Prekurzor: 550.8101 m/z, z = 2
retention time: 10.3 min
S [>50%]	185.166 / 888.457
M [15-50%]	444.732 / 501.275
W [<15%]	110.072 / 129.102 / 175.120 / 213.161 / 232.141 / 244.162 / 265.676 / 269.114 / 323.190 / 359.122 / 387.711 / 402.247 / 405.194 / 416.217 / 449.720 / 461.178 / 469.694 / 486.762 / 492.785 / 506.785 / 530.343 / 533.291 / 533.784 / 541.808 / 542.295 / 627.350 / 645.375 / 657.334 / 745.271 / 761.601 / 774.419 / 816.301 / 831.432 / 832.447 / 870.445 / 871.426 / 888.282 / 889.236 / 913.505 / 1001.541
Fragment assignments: 175.12 [y(1)], 232.14 [y(2)], 402.25 [y(4)], 530.34 [y(5)], 265.68 [y(5) 2+], 645.38 [y(6)], 323.19 [y(6) 2+], 774.42 [y(7)], 387.71 [y(7) 2+], 831.43 [y(8)], 416.22 [y(8) 2+], 888.46 [y(9)], 444.73 [y(9) 2+], 1001.54 [y(10)], 501.28 [y(10) 2+], 213.16 [b(2)], 870.45 [y(9)-H2O], 871.43 [y(9)-NH3], 185.17 [a(2)], 541.81 [precursor-H2O 2+], 542.30 [precursor-NH3 2+], 359.12 [int(GGED)]
Suggested sequence: VIGGEDKGLGR
P(correct): 0.99
Modifications: none
Elemental formula: C46H81N15O16
Monoisotopic mass: 1099.5986 Da
Precursor error: +6.4 ppm
Explained intensity: 87%
Bond coverage: 9 of 10

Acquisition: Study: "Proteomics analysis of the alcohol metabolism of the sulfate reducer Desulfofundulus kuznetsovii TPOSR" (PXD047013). Organism of origin: Desulfofundulus sp. TPOSR. Recorded for this sample: strain: TPOSR (DSM 110707); genome: GCF_011393055.1; material: cells; time: mid-exponential phase. Proteolysis: trypsin. The mass spectrometer used was Orbitrap Exploris 480, with HCD as the fragmentation method.